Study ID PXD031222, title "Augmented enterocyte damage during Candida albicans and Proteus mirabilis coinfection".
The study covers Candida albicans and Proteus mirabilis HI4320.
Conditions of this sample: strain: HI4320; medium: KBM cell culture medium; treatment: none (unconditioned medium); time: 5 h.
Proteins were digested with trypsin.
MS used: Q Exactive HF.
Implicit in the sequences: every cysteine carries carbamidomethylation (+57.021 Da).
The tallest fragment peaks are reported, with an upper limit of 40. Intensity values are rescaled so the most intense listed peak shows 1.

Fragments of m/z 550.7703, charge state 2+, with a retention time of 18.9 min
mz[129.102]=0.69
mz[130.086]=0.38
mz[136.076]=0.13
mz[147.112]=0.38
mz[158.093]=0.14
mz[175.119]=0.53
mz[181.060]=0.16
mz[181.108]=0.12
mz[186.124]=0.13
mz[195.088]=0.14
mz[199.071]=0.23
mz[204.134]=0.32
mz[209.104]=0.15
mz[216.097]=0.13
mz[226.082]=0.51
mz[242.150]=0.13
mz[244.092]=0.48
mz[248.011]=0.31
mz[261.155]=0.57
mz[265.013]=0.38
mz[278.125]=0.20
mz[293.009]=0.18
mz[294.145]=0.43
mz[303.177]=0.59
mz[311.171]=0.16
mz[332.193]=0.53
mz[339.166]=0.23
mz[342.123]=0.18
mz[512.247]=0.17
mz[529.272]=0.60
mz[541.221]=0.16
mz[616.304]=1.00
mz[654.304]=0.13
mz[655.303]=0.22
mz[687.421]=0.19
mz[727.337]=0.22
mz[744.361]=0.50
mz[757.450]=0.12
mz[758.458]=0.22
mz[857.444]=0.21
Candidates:
1. ENLQSPEQR (near certain, 99%)
Molecular formula: C44H73N15O18; Theoretical neutral mass: 1099.5258 Da; Error: +0.2 ppm; Intensity explained: 44%; Bond coverage: 6 of 8; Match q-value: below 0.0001; Source protein: Succinate dehydrogenase iron-sulfur subunit (sdhB, B4ESQ8); Species: Proteus mirabilis
Peaks accounted for: 616.30 y5, 529.27 y4, 303.18 y2, 175.12 y1, 226.08 b2-H2O, 744.36 y6, 244.09 b2, 339.17 b3-H2O, 727.34 y6-NH3, 857.44 y7, 512.25 y4-NH3, 158.09 y1-NH3, 242.15 internal LQ, 216.10 a2
Likely also present: M[Oxidation]GHAGAIIAGGK (2+, m/z 549.79): 147.11 y1, 204.13 y2, 261.16 y3, 332.19 y4, 342.12 b3, 541.22 b6, 654.30 b7, 757.45 y9